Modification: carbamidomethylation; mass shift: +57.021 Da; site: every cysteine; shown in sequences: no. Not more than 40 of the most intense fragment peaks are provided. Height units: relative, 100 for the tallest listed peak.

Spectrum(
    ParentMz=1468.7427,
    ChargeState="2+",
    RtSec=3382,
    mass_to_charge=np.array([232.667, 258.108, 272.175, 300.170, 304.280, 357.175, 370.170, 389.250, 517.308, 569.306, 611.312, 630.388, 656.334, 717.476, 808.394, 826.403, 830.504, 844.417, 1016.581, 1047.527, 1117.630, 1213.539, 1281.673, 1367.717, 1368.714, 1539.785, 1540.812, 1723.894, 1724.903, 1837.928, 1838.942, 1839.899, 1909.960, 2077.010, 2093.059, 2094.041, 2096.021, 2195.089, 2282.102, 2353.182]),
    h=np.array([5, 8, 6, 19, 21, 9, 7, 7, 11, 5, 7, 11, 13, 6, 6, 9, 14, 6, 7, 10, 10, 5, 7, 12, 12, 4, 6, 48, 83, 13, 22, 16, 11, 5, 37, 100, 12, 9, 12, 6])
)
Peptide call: LWVGEASTPSANPSATSYTWSLLQTLR - probable
PTMs: none | Elemental formula: C132H202N34O42 | Calculated mass: 2935.4716 Da | Cleavages seen: 13 of 26 | Neutral mass: 2935.471 Da | Order not fixed by the main ion series: L1-W2, V3-A6, S7-T8, P9-A11, P13-S14, A15-T16, S17-Y18, S21-L22, T25-R27
Peak annotations: 389.25 (y3+) | 517.31 (y4+) | 630.39 (y5+) | 830.50 (y7+) | 1016.58 (y8+) | 1117.63 (y9+) | 1367.72 (y11+) | 1539.79 (y13+) | 1723.89 (y15+) | 1837.93 (y16+) | 2093.06 (y19+) | 300.17 (b2+) | 656.33 (b6+) | 844.42 (b8+) | 826.40 (b8-H2O+) | 272.18 (a2+) | 258.11 (int GEA) | 357.18 (int VGEA) | 370.17 (int PSAN) | 1368.71 (y11+ M+1) | 1724.90 (y15+ M+1) | 1838.94 (y16+ M+1)

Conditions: The sample material stems from Toxoplasma gondii GT1. The digest was prepared with trypsin. The mass spectrometer was Q Exactive.